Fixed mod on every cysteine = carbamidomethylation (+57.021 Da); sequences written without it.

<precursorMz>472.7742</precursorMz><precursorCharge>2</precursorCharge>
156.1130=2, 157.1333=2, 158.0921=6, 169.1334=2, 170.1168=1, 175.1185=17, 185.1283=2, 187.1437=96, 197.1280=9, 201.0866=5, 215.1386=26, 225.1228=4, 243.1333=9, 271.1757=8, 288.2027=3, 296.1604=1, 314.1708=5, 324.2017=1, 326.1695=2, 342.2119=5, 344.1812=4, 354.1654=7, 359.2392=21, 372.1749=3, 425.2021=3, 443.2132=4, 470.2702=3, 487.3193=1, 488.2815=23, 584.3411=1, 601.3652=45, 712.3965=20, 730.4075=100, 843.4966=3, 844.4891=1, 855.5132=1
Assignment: TLEIEALR
Confidence in the match: secure, 99%
Also possible: none close
PTMs: none
Precursor mass error: +0.0 ppm
Bonds covered: 7 of 7
Ion assignments:
ion	m/z
y1	175.1185
y2	288.2027
y3	359.2392
y4	488.2815
y5	601.3652
y6	730.4075
y7	843.4966
b2	215.1386
b3	344.1812
y1-NH3	158.0921
y2-NH3	271.1757
y3-NH3	342.2119
y4-H2O	470.2702
y5-NH3	584.3411
y6-H2O	712.3965
b2-H2O	197.1280
b3-H2O	326.1695
a2	187.1437
internal-AL-CO	157.1333
internal-AL	185.1283
internal-EA	201.0866
internal-LE-H2O	225.1228
internal-LE	243.1333
internal-IEA-H2O	296.1604
internal-IEA	314.1708
internal-EIE-H2O	354.1654
internal-EIE	372.1749
internal-EIEA	443.2132

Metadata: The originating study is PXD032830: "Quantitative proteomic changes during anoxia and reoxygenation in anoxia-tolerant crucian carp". The sample: organism: Carassius carassius. For digestion, trypsin was used. The experiment used Q Exactive as its mass spectrometer.